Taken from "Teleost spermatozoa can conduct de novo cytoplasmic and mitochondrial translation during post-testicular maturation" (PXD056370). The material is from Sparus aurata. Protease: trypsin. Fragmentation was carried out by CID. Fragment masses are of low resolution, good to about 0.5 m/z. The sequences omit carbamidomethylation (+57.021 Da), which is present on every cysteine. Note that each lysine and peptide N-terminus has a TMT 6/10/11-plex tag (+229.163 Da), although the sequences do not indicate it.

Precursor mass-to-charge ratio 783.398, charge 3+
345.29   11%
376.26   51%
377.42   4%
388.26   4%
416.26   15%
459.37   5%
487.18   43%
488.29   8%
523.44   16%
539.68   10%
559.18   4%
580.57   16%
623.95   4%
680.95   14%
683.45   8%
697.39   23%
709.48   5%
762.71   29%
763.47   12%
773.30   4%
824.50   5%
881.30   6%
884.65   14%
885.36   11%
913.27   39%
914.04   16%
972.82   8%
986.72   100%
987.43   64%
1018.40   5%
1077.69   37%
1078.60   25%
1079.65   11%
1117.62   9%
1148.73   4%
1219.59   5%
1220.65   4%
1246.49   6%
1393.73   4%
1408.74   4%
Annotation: 376.26 (y1 +K), 523.44 (y2 +F), 580.57 (y3 +G), 709.48 (y4 +E), 824.50 (y5 +D), 1018.40 (b7), 1117.62 (b8 +V), 1246.49 (b9 +E), 623.95 (b9++), 1393.73 (b10 +F), 697.39 (b10++), 762.71 (b11++ +M), 885.36 (b13++ +DE), 913.27 (b14++ +G), 987.43 (b15++ +F), 773.30 (b5-H2O), 377.42 (y1 iso1)
Hits:
1. EADFVQVVEFMDEGFK, 0.99
Chemical formula: C102[13C]8H164N20[15N]2O32S; Theoretical neutral mass: 2347.1812 Da; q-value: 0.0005; Protein: Serine hydroxymethyltransferase (SHMT2, A0A671XUY7); Organism: Sparus aurata; Stretches of unproven order: E1-V7